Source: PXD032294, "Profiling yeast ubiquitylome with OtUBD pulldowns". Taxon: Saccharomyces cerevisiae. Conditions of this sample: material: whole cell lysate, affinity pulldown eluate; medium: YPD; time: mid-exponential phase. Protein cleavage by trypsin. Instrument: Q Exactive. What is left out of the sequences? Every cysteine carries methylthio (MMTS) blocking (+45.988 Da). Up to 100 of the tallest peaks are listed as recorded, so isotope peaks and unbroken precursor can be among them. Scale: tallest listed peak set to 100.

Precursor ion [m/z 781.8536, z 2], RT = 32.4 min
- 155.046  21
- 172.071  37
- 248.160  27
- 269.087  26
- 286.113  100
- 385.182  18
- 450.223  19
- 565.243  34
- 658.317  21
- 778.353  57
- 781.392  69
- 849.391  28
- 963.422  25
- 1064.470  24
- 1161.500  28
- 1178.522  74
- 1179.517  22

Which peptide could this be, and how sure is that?
NGNVNTNANVDDSTK 99%

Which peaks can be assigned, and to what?
286.113 b3 | 1178.522 y11 | 778.353 y7 | 172.071 b2 | 565.243 y5 | 1161.500 y11-NH3 | 849.391 y8 | 248.160 y2 | 269.087 b3-NH3 | 1064.470 y10 | 1179.517 y11 13C | 155.046 b2-NH3 | 385.182 b4